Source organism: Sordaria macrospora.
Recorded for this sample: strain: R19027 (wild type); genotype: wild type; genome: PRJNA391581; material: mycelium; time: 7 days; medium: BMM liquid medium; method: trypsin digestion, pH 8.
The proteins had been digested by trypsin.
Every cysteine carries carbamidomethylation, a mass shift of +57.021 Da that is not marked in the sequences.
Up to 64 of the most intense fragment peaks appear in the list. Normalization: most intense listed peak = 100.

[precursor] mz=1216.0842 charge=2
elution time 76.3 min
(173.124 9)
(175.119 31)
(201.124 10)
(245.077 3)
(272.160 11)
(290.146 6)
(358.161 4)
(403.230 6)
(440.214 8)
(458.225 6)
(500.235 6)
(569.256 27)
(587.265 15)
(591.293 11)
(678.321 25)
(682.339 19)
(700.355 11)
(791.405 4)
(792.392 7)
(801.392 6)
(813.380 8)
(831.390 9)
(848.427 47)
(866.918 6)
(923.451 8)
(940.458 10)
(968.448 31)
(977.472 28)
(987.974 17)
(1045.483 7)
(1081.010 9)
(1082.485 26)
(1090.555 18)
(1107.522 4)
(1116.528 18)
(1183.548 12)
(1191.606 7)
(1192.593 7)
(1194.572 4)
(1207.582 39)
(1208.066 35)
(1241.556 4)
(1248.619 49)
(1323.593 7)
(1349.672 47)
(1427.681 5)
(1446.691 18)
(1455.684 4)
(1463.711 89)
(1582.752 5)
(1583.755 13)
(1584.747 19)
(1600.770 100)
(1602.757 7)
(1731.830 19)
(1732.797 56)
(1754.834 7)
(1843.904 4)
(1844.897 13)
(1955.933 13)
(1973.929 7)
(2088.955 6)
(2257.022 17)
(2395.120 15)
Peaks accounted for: 175.119 is y1 +R; 290.146 is y2 +D; 403.230 is y3 +L; 591.293 is y5 +GM; 678.321 is y6 +S; 791.405 is y7 +L; 848.427 is y8 +G; 977.472 is y9 +E; 1090.555 is y10 +L; 1191.606 is y11 +T; 1248.619 is y12 +G; 1349.672 is y13 +T; 1463.711 is y14 +N; 1600.770 is y15 +H; 1731.830 is y16 +M; 1844.897 is y17 +L; 1973.929 is y18 +E; 2088.955 is y19 +D; 201.124 is b2 +SI; 272.160 is b3 +A; 458.225 is b5 +AD; 587.265 is b6 +E; 700.355 is b7 +L; 831.390 is b8 +M; 968.448 is b9 +H; 1082.485 is b10 +N; 1183.548 is b11 +T; 1583.755 is b15; 2257.022 is b22; 1446.691 is y14-NH3; 1582.752 is y15-H2O; 1955.933 is y18-H2O; 1107.522 is y21-NH3++; 440.214 is b5-H2O; 569.256 is b6-H2O; 682.339 is b7-H2O; 813.380 is b8-H2O; 1323.593 is b13-H2O; 940.458 is b19-H2O++; 1207.582 is prec-NH3++; 245.077 is int DE; 358.161 is int DEL; 1584.747 is b15 isotope
Leading candidate: SIAADELMHNTGTLEGLSGMLDR - secure
Calculated monoisotopic mass: 2430.1519 Da
Bond coverage: 20 of 22
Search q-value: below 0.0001
Order taken from the database: S1-I2, G19-M20